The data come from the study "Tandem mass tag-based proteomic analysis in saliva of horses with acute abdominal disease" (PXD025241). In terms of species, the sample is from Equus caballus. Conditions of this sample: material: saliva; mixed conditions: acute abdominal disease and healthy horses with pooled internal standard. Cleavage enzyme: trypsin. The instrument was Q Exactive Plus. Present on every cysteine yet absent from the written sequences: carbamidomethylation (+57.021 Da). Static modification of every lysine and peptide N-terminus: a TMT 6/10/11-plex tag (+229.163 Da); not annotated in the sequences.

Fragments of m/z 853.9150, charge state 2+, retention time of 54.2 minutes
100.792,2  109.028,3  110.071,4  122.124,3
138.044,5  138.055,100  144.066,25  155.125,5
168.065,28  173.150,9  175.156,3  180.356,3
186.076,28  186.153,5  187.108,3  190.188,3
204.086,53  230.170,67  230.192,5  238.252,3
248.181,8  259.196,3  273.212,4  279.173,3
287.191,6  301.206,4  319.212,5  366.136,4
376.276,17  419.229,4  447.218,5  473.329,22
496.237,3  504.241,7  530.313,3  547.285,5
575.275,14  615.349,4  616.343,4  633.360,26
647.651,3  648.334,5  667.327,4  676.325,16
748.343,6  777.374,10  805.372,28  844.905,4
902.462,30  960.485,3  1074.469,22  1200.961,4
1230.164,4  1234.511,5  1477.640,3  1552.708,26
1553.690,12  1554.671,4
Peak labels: y1 +K 376.276, y2 +P 473.329, y3 +C 633.360, y6 +PGD 902.462, b1 +G 287.191, b2 +C 447.218, b3 +G 504.241, b4 +A 575.275, b5 +T 676.325, b6 +E 805.372, b9 +PGD 1074.469, b10 +C 1234.511, y3-H2O 615.349, y3-NH3 616.343, a1 259.196, a2 419.229, a4 547.285, a5 648.334, a6 777.374, p-H2O++ 844.905, intact tag 230.170
Proposed peptide: GCGATEPGDCPK (very high)
Modified residues: only the fixed ones
Calculated monoisotopic mass: 1705.8169 Da
Mass error: -0.9 ppm
Backbone bonds with an ion: 9 of 11
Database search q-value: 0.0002
Protein match: Fc gamma binding protein (FCGBP, A0A3Q2I7S8)
Species: Equus caballus
Neutral mass: 1705.815 Da
Specificity: one end was not made by the enzyme